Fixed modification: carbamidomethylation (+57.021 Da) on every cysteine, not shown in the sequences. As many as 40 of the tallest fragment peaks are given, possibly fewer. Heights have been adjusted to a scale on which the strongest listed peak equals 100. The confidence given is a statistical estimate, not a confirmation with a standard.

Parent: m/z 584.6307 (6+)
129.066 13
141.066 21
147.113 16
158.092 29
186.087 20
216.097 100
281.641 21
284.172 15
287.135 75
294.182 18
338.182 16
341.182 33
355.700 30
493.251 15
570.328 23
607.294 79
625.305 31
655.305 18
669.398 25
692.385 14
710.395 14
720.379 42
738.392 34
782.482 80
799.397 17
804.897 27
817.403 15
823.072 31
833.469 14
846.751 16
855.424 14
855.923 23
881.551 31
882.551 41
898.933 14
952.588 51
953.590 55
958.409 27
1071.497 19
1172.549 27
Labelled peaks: 147.113 y1+, 284.172 y2+, 958.409 y8+, 1071.497 y9+, 1172.549 y10+, 655.305 y11++, 804.897 y14++, 855.424 y15++, 898.933 y16++, 799.397 y22+++, 823.072 y23+++, 846.751 y24+++, 625.305 b5+, 738.392 b6+, 493.251 b4-H2O+, 607.294 b5-H2O+, 720.379 b6-H2O+, 833.469 b7-H2O+, 710.395 a6+, 855.923 y15++ M+1
Interpretation: EPRQNLLNAASRVGEASTSVLHTIGEETEEHK - highly likely
Molecular formula: C146H240N46O54
Precursor error: -1.2 ppm
Measured neutral mass: 3501.741 Da

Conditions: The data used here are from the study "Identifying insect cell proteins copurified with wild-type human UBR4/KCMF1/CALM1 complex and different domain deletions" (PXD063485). Sample species: Trichoplusia ni. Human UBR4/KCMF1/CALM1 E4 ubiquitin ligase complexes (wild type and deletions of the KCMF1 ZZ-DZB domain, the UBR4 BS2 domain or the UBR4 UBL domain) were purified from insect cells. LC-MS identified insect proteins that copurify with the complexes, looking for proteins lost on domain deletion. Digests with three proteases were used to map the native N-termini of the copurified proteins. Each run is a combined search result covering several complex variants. Sample details: strain: High Five cells; material: purified recombinant human UBR4/KCMF1/CALM1 complex with copurified insect proteins; extract: HisTrap affinity and size-exclusion purification. Digestion: trypsin. Fragment spectra were generated by HCD and measured on Orbitrap Exploris 480.